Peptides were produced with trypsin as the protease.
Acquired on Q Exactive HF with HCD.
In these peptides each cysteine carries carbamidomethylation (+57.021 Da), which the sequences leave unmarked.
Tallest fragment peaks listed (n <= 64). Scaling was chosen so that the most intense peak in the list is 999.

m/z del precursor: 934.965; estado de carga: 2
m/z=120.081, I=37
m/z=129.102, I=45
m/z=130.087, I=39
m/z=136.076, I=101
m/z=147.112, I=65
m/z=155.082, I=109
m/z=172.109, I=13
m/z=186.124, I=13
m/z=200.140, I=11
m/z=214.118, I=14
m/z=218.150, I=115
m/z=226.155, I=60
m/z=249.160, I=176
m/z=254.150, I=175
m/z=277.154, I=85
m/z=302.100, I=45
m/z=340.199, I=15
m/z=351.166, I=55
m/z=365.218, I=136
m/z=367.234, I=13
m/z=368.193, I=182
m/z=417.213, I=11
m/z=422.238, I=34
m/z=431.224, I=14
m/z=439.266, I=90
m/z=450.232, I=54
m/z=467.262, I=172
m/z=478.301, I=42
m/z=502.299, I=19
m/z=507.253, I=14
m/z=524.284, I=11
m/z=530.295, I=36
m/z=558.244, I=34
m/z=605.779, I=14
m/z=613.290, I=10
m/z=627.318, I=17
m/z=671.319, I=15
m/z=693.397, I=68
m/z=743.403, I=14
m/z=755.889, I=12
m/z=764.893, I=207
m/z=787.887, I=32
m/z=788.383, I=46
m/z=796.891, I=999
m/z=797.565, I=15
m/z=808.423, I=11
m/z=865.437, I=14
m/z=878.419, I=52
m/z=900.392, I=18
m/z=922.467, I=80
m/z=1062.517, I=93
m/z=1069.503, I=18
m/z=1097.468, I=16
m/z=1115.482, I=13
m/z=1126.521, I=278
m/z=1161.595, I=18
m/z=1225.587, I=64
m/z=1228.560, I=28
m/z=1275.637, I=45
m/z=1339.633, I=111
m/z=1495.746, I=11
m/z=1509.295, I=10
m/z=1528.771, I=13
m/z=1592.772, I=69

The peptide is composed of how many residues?
It contains 18 residues.

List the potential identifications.
  IYPGVNVGM(+15.99)GGDNTLFAK [confident]

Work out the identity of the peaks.
147.112 [y1]; 218.150 [y2]; 365.218 [y3]; 478.301 [y4]; 693.397 [y6]; 808.423 [y7]; 865.437 [y8]; 922.467 [y9]; 1069.503 [y10]; 1126.521 [y11]; 1225.587 [y12]; 613.290 [y12^2+]; 1339.633 [y13]; 1592.772 [y16]; 796.891 [y16^2+]; 878.419 [y17^2+]; 277.154 [b2]; 431.224 [b4]; 530.295 [b5]; 743.403 [b7]; 129.102 [y1-18]; 130.087 [y1-17]; 200.140 [y2-18]; 1062.517 [y11-64]; 1161.595 [y12-64]; 1275.637 [y13-64]; 1528.771 [y16-64]; 764.893 [y16-64^2+]; 787.887 [y16-18^2+]; 788.383 [y16-17^2+]; 627.318 [b6-17]; 249.160 [a2]; 502.299 [a5]; 155.082 [int. PG]; 186.124 [int. VN-28]; 214.118 [int. VN]; 254.150 [int. PGV]; 368.193 [int. PGVN]; 417.213 [int. YPGV]; 467.262 [int. PGVNV]; 524.284 [int. PGVNVG]; 120.081 [Imm-F]; 136.076 [Imm-Y]

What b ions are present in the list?
b2, b4, b5 and b7.

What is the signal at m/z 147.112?
m/z 147.112: y1, the last residue (K), charge 1+.